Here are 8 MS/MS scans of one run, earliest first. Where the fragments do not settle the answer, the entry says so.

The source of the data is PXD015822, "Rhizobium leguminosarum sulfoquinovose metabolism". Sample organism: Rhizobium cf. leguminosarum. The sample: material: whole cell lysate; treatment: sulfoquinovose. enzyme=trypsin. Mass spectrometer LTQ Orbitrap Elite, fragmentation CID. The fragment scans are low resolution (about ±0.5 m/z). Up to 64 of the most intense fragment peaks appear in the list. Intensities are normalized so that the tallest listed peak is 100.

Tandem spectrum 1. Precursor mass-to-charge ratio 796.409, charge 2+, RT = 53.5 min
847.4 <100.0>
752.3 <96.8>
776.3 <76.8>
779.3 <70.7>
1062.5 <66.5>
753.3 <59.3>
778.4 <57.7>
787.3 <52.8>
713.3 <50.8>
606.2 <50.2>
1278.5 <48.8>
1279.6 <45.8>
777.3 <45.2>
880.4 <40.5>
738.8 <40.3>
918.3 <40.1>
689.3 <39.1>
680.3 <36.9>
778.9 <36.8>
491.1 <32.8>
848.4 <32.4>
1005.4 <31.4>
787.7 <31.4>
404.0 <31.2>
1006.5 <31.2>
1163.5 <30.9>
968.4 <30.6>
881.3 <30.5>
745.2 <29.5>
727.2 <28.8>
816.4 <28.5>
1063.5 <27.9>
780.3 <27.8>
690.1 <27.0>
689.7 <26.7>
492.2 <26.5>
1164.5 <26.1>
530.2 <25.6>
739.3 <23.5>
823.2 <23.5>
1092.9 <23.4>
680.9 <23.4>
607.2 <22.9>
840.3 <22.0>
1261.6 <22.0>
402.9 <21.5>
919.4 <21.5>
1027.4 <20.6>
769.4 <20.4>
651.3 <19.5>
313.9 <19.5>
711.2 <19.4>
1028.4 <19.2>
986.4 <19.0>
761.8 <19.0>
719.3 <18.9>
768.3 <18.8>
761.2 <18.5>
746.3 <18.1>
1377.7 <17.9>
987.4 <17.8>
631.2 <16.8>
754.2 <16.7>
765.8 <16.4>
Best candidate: TLVDTGSAAGLDGSISK (almost certain)
Bonds covered: 11 of 16; Termini: one end was not made by the enzyme
Annotation: {"847.4": "y9", "776.3": "y8", "1062.5": "y12", "787.3": "precursor-H2O++", "606.2": "y6", "1278.5": "y14", "1279.6": "y14 M+1", "777.3": "y8 M+1", "918.3": "y10", "689.3": "y15++", "491.1": "y5", "848.4": "y9 M+1", "1005.4": "y11", "1163.5": "y13", "968.4": "b11-H2O", "745.2": "b8", "727.2": "b8-H2O", "816.4": "b9", "1063.5": "y12 M+1", "1164.5": "y13 M+1", "530.2": "b5", "607.2": "y6 M+1", "1261.6": "y14-NH3", "919.4": "y10 M+1", "986.4": "b11", "719.3": "y7", "746.3": "b8 M+1", "1377.7": "y15"}

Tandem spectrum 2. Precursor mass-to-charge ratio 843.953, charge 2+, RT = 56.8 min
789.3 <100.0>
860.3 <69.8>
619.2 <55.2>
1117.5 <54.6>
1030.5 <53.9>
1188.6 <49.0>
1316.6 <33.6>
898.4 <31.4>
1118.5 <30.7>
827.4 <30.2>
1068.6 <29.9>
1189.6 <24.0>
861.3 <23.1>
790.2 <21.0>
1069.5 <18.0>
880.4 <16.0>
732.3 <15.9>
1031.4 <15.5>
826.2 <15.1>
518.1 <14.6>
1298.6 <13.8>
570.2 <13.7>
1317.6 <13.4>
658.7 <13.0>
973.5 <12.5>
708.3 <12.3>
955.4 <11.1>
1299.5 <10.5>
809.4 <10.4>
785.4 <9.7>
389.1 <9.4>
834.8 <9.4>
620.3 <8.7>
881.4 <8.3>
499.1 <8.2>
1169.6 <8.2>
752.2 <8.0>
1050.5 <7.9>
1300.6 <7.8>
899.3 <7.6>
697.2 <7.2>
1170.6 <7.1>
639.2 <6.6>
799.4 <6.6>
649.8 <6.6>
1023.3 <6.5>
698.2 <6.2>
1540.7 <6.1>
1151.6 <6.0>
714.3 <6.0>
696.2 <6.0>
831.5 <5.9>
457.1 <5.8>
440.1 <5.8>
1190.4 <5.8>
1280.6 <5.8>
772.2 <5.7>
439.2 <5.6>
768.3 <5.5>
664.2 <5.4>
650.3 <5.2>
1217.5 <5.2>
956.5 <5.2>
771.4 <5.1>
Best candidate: ISAVQASGLAGLTENQK (almost certain)
Bonds covered: 13 of 16; From protein: Cold shock domain-containing protein (cspG, A0A154IAX6); Residues: 32-48; Termini: one end was not made by the enzyme
Annotation: {"789.3": "y7", "860.3": "y8", "619.2": "y5", "1117.5": "y11", "1030.5": "y10", "1188.6": "y12", "1316.6": "y13", "898.4": "b10", "1118.5": "y11 M+1", "827.4": "b9", "1068.6": "b12", "1189.6": "y12 M+1", "861.3": "y8 M+1", "790.2": "y7 M+1", "1069.5": "b12 M+1", "880.4": "b10-H2O", "732.3": "y6", "1031.4": "y10 M+1", "518.1": "y4", "1298.6": "b14", "570.2": "b6", "1317.6": "y13 M+1", "658.7": "y13++", "973.5": "y9", "708.3": "y14++", "955.4": "b11", "809.4": "b9-H2O", "389.1": "y3", "834.8": "precursor-H2O++", "620.3": "y5 M+1", "499.1": "b5", "1169.6": "b13", "1050.5": "b12-H2O", "899.3": "b10 M+1", "697.2": "b8-NH3", "639.2": "b7-H2O", "799.4": "a9", "1540.7": "b16", "1151.6": "b13-H2O", "696.2": "b8-H2O", "1280.6": "b14-H2O", "772.2": "y7-NH3", "771.4": "y7-H2O"}

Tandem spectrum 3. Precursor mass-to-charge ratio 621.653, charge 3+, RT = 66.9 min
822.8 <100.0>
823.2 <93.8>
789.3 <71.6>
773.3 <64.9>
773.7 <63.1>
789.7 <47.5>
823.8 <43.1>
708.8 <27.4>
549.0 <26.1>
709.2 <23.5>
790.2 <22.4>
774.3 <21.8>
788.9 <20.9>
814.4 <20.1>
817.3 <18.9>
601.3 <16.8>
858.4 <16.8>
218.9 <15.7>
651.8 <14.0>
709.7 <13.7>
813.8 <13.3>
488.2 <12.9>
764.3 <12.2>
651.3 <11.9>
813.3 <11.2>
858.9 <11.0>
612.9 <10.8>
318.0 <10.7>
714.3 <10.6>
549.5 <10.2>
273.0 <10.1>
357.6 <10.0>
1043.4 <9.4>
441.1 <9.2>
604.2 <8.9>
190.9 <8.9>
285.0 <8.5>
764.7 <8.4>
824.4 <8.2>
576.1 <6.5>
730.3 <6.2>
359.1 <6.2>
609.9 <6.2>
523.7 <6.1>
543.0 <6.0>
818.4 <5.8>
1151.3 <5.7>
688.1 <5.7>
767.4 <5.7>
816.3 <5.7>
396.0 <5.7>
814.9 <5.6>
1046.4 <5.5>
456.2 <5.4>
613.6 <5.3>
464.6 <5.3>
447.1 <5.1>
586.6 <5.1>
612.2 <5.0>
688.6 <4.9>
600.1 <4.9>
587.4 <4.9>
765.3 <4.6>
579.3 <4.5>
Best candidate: FAVEDEKVQSELEALR (almost certain)
Bonds covered: 11 of 15; Termini: one end was not made by the enzyme
Annotation: {"822.8": "y14++", "773.3": "y13++", "708.8": "y12++", "549.0": "y14+++", "788.9": "b14++", "817.3": "y7", "601.3": "y5", "858.4": "y15++", "218.9": "b2", "651.8": "y11++", "813.8": "y14-H2O++", "488.2": "y4", "764.3": "y13-H2O++", "318.0": "b3", "190.9": "a2", "730.3": "y6", "359.1": "y3", "523.7": "b9++", "818.4": "y7 M+1", "688.1": "b12++", "1046.4": "b9", "447.1": "b4"}

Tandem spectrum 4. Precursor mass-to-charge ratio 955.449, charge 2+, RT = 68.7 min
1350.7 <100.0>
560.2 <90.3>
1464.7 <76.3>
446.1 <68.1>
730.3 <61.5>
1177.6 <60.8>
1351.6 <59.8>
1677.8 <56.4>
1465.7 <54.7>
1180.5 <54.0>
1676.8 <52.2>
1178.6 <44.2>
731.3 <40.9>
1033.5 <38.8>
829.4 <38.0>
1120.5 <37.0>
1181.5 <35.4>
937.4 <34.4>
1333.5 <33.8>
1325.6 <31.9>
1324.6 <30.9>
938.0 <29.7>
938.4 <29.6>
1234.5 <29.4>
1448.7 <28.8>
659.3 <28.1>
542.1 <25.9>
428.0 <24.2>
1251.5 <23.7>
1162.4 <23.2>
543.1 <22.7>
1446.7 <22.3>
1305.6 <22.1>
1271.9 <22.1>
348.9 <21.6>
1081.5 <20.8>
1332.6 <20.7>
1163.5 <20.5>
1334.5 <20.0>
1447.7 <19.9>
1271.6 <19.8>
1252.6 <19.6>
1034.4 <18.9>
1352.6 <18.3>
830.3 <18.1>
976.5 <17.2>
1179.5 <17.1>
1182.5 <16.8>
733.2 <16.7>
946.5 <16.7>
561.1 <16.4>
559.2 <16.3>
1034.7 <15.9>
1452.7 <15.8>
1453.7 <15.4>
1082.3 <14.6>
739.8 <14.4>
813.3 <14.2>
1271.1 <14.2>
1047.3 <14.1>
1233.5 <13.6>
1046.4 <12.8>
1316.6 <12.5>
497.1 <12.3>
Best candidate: IGDGDQFGSGFVAVNPN[Deamidated]SK (highly likely)
Bonds covered: 12 of 18
Annotation: {"1350.7": "b14", "560.2": "y5", "1464.7": "b15", "446.1": "y4", "730.3": "y7", "1177.6": "y12", "1351.6": "b14 M+1", "1677.8": "b17 M+1", "1465.7": "b15 M+1", "1180.5": "b12", "1676.8": "b17", "1178.6": "y12 M+1", "1033.5": "y10", "829.4": "y8", "1120.5": "y11", "1181.5": "b12 M+1", "1325.6": "y13 M+1", "1324.6": "y13", "1234.5": "b13-NH3", "659.3": "y6", "1251.5": "b13", "1162.4": "b12-H2O", "1446.7": "b15-H2O", "1081.5": "b11", "1332.6": "b14-H2O", "1163.5": "b12-H2O M+1", "1252.6": "b13 M+1", "1034.4": "y10 M+1", "830.3": "y8 M+1", "976.5": "y9", "733.2": "b7", "946.5": "precursor-H2O++", "561.1": "y5 M+1", "1452.7": "y14", "1453.7": "y14 M+1", "1233.5": "b13-H2O"}

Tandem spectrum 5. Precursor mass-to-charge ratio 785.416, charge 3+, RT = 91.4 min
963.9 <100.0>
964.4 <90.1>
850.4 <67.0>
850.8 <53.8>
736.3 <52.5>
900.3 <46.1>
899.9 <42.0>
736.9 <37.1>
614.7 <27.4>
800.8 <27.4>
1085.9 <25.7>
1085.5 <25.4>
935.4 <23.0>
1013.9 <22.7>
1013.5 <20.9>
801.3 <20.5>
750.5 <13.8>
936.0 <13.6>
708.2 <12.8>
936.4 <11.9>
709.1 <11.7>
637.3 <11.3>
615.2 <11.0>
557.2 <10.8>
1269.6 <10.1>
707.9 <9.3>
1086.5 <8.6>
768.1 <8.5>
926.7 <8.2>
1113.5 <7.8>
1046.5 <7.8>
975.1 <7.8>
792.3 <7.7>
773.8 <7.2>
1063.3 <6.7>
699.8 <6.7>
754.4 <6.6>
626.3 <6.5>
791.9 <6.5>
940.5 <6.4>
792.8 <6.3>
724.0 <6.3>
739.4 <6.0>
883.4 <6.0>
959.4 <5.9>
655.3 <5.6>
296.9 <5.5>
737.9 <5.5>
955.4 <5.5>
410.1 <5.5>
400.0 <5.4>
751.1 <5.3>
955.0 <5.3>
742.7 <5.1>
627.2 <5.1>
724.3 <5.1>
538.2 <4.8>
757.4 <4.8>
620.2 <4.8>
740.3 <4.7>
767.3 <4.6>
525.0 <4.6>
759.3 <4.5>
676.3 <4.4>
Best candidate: LAGSVGAVVEGWN[Deamidated]GFAVLHTAAAR (highly likely)
Bonds covered: 13 of 23
Annotation: {"963.9": "y19++", "850.4": "y16++", "736.3": "y14++", "900.3": "y17++", "614.7": "y12++", "800.8": "y15++", "1085.9": "y22++", "935.4": "y18++", "1013.9": "y20++", "708.2": "y13++", "637.3": "b8-H2O or y19-H2O+++", "557.2": "y11++", "926.7": "y18-H2O++", "1113.5": "y11", "754.4": "b9", "626.3": "y6", "940.5": "b11", "739.4": "y7", "883.4": "b10", "655.3": "b8"}

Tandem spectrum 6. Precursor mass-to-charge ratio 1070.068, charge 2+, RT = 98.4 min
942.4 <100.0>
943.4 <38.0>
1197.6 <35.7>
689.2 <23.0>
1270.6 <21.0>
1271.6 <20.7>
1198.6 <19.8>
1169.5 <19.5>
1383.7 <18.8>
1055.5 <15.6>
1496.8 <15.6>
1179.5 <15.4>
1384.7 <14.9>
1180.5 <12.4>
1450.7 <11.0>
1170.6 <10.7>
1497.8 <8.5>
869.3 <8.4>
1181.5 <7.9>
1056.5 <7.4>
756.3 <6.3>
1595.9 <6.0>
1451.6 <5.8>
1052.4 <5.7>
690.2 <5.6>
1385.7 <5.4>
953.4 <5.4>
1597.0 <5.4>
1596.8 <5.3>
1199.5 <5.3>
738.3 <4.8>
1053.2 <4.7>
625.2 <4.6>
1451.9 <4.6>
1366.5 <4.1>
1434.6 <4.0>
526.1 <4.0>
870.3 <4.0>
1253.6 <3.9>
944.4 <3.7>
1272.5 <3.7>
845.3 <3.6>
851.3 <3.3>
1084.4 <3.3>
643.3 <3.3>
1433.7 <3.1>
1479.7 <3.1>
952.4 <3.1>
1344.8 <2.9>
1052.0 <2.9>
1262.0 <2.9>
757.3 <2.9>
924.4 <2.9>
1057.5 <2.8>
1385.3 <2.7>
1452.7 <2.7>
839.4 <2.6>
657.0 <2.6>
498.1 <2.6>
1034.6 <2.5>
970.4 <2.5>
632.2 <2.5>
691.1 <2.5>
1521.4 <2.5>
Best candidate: EEGDIVILTNLPGVGSLEQR (about even); EEGEVVILTNLPGVGSLEQR (less likely)
Annotation (best match): {"942.4": "y9", "943.4": "y9 M+1", "1197.6": "b11", "689.2": "y6", "1270.6": "y12", "1271.6": "y12 M+1", "1198.6": "b11 M+1", "1169.5": "y11", "1383.7": "y13", "1055.5": "y10", "1496.8": "y14", "1179.5": "b11-H2O", "1384.7": "y13 M+1", "1450.7": "b14", "1170.6": "y11 M+1", "1497.8": "y14 M+1", "869.3": "b8", "756.3": "b7", "1595.9": "y15", "1451.6": "b14 M+1", "690.2": "y6 M+1", "1596.8": "y15 M+1", "738.3": "b7-H2O", "625.2": "b6-H2O", "526.1": "b5-H2O", "870.3": "b8 M+1", "1253.6": "y12-NH3", "845.3": "y8", "851.3": "b8-H2O", "1084.4": "b10", "643.3": "b6", "1433.7": "b14-NH3", "952.4": "b9-H2O", "757.3": "b7 M+1", "924.4": "y9-H2O", "970.4": "b9", "632.2": "y5"}

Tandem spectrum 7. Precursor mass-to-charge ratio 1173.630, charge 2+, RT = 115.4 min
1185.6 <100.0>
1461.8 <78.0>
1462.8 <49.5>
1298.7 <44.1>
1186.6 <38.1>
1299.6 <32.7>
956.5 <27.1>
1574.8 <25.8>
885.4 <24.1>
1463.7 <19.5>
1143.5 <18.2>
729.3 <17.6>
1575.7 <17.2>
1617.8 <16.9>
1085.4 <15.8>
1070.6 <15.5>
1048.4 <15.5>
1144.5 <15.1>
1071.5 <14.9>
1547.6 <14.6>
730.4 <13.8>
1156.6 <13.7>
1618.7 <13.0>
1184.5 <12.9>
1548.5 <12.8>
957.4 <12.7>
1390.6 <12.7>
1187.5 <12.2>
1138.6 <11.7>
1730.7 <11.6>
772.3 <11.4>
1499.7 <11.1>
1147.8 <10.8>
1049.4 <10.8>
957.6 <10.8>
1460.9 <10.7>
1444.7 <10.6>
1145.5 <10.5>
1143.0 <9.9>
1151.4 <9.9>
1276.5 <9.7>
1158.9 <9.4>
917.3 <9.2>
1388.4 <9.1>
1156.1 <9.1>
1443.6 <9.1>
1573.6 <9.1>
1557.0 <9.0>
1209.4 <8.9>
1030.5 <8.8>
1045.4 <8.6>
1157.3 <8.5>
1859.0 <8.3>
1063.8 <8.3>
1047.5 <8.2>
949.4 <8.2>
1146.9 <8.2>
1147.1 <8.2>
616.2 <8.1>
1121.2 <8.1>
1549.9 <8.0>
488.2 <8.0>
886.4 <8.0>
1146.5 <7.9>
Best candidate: VDTLDEVIYLN[Deamidated]NGGILQTVLR (about even); VDTLDEVIYLNN[Deamidated]GGILQTVLR (about even)
Annotation (best match): {"1185.6": "y11", "1461.8": "y13", "1462.8": "y13 M+1", "1298.7": "y12", "1186.6": "y11 M+1", "1299.6": "y12 M+1", "956.5": "y9", "1574.8": "y14", "885.4": "b8", "1143.5": "b10-H2O", "729.3": "y6", "1575.7": "y14 M+1", "1617.8": "b15", "1070.6": "y10", "1048.4": "b9", "1144.5": "b10-H2O M+1", "1618.7": "b15 M+1", "957.4": "y9 M+1", "1390.6": "b12", "1730.7": "b16", "772.3": "b7", "1049.4": "b9 M+1", "1444.7": "y13-NH3", "1276.5": "b11", "1030.5": "b9-H2O", "1859.0": "b17", "616.2": "y5", "488.2": "y4", "886.4": "b8 M+1"}

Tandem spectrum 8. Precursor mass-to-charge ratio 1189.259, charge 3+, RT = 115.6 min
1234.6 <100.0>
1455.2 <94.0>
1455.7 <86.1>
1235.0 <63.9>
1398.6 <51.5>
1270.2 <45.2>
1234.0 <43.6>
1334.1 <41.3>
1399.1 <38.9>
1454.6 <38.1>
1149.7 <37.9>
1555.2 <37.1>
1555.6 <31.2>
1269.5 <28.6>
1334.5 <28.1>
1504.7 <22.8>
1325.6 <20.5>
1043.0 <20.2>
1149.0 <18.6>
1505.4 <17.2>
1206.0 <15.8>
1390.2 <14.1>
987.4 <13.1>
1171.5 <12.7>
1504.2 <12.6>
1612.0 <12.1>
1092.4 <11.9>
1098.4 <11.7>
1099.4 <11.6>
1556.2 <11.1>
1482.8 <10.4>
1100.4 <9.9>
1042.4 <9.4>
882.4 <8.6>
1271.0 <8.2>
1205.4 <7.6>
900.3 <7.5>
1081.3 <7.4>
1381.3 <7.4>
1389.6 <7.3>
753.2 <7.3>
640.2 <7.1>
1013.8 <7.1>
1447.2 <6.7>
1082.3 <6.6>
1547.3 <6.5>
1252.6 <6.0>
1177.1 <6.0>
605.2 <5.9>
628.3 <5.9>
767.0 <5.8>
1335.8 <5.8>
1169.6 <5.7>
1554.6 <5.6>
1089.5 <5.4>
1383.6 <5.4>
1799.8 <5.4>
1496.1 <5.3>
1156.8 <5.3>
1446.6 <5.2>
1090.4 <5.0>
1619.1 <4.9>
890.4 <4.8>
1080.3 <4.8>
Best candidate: DNNLTVLEQAGLN[Deamidated]VGFLAYNTQMAPFDKPEVR (about even); DNNLTVLEQAGLNVGFLAYN[Deamidated]TQMAPFDKPEVR (less likely); DNNLTVLEQAGLNVGFLAYNTQ[Deamidated]MAPFDKPEVR (less likely)
Annotation (best match): {"1234.6": "y22++", "1455.2": "y26++", "1398.6": "y25++", "1270.2": "y23++", "1334.1": "y24++", "1149.7": "y20++", "1555.2": "y28++", "1504.7": "y27++", "1325.6": "y24-H2O++ or y24-NH3++", "1043.0": "y18++", "1206.0": "y21++", "987.4": "y8", "1171.5": "y10-H2O", "1612.0": "y29++", "1092.4": "y19++", "1098.4": "b10", "1482.8": "b14", "882.4": "b8-NH3", "628.3": "y5", "1383.6": "b13", "1799.8": "b17", "890.4": "y7"}